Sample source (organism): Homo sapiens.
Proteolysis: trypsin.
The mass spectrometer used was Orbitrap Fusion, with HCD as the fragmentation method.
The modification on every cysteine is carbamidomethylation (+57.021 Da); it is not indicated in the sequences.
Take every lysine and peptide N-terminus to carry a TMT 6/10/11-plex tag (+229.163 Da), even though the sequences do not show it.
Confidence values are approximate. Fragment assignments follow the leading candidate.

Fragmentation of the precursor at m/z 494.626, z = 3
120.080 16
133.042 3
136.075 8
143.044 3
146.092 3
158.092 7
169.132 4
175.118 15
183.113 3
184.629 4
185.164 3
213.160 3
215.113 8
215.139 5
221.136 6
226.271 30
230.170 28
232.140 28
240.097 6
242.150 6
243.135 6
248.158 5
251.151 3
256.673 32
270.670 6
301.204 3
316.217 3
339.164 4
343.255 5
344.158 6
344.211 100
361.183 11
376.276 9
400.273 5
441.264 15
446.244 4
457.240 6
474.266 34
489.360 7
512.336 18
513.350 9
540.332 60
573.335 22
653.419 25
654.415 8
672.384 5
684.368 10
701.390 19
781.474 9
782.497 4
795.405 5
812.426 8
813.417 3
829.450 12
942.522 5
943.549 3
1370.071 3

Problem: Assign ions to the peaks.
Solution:
175.118	y1 +R
232.140	y2 +G
361.183	y3 +E
474.266	y4 +L
573.335	y5 +V
701.390	y6 +Q
829.450	y7 +Q
344.211	b1 +N
441.264	b2 +P
540.332	b3 +V
653.419	b4 +L
781.474	b5 +Q
158.092	y1-NH3
215.113	y2-NH3
344.158	y3-NH3
457.240	y4-NH3
684.368	y6-NH3
812.426	y7-NH3
316.217	a1
512.336	a3
185.164	int VL-CO
213.160	int VL
215.139	int LE-CO
242.150	int LQ
243.135	int LE
230.170	tag ion

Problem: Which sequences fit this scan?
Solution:
1. NPVLQQVLEGR | 99%

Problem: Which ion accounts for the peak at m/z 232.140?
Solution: Peak m/z 232.140 -> y2: the last 2 residues (GR), charge 1+.

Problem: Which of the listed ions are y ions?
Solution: y1, y2, y3, y4, y5, y6 and y7.

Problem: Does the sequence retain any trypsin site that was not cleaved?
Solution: It has none.

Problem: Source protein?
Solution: Gasdermin-E (GSDME, O60443), residues 141 to 151.